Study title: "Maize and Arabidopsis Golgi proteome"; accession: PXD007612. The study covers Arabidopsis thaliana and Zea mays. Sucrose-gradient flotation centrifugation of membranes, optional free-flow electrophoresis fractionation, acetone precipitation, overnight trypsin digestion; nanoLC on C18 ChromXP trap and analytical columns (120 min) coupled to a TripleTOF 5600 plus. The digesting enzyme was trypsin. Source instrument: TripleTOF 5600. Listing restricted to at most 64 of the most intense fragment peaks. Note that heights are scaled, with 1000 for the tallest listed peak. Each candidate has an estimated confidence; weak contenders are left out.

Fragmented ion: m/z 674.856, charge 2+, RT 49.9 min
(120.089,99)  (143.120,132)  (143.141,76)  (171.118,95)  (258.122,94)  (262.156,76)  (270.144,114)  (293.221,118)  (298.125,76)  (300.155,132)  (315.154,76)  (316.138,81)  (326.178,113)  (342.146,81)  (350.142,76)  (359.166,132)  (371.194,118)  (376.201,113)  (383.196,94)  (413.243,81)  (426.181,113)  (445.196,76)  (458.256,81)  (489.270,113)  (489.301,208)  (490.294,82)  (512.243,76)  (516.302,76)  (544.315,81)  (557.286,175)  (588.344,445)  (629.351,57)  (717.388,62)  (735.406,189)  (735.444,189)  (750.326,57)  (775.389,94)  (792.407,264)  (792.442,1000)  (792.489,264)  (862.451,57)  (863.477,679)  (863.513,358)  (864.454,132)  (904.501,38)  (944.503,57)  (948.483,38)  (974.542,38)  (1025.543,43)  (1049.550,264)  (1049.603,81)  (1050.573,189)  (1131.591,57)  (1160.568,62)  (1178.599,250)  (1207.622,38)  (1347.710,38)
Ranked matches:
- GLEWAGFVLNSR: confident
PTMs: none; Neutral mass: 1347.697 Da; Stretches of unproven order: G1-L2, S11-R12
Labelled peaks: 143.120 [a(2)], 171.118 [b(2)], 258.122 [internal-WA], 262.156 [y(2)], 300.155 [b(3)], 359.166 [y(3)-NH3], 376.201 [y(3)], 489.270 [y(4)], 557.286 [b(5)], 588.344 [y(5)], 717.388 [y(6)-H2O], 735.406 [y(6)], 775.389 [y(7)-NH3], 792.442 [y(7)], 863.477 [y(8)], 1049.550 [y(9)], 1160.568 [y(10)-H2O], 1178.599 [y(10)]